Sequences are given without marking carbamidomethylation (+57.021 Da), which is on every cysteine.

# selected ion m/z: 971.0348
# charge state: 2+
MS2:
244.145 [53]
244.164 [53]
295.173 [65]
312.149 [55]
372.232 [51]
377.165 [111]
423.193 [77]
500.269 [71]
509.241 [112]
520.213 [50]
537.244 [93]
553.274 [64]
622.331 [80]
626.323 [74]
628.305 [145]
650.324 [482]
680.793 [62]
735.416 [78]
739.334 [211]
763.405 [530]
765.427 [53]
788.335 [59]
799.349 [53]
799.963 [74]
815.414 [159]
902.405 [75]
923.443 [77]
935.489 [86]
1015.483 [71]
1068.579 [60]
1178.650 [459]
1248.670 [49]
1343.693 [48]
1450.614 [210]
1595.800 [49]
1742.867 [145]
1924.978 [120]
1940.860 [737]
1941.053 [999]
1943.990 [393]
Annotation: 244.164 y(2) +PK, 1178.650 y(11), 799.963 y(15)(2+), 537.244 b(5), 650.324 b(6) +L, 763.405 b(7) +I, 1248.670 b(12), 520.213 b(5)-NH3, 509.241 a(5), 622.331 a(6), 735.416 a(7), 1941.053 prec
Proposed sequence: LNDGHLIPALGFGTYKPK (0.90)
Mods: none
Theoretical neutral mass: 1940.0520 Da
Error: +1.6 ppm
Intensity explained: 47%
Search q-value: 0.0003
Neutral mass: 1940.055 Da
Residues the ladder does not order: L1-D3, G4-H5, P8-F12, G13-K16, P17-K18

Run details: Sample source (organism): Mus musculus. The digest was prepared with trypsin. Source instrument: timsTOF Pro. Fragments with a clear isotope pattern were recalculated as singly charged ions.